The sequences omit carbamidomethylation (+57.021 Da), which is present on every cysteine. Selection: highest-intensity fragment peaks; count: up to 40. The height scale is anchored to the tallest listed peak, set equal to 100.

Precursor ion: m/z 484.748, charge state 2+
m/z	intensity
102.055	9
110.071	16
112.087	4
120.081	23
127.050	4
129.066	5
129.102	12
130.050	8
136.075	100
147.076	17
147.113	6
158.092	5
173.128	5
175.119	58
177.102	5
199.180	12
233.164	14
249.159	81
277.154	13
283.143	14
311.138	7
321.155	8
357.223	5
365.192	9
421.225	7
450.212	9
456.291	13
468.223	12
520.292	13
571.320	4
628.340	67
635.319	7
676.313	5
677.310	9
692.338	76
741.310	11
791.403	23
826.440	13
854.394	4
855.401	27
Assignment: LYGDVVM(ox)R [firm, 99%]
Modifications: oxidation on M7 | Chemical formula: C42H69N11O13S | Calculated mass: 967.4797 Da | Neutral mass: 967.481 Da
Peak annotations: 175.119 -> y1+, 421.225 -> y3+, 520.292 -> y4+, 635.319 -> y5+, 692.338 -> y6+, 855.401 -> y7+, 277.154 -> b2+, 158.092 -> y1-NH3+, 357.223 -> y3-CH4SO+, 456.291 -> y4-CH4SO+, 571.320 -> y5-CH4SO+, 628.340 -> y6-CH4SO+, 791.403 -> y7-CH4SO+, 249.159 -> a2+, 112.087 -> immonium R-NH3, 136.075 -> immonium Y

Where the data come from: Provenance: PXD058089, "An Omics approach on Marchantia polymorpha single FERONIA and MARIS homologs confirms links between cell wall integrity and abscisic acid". Biological source: Marchantia polymorpha. Recorded for this sample: run type: fraction series; material: thallus with rhizoids; pooled conditions: Tak-1, Tak-2, Mpfer-1, Mpmri-1; extract: strong cation exchange fractionation; fraction: SCX fraction 7. Digestion: trypsin. Fragment spectra were generated by HCD and measured on Q Exactive Plus.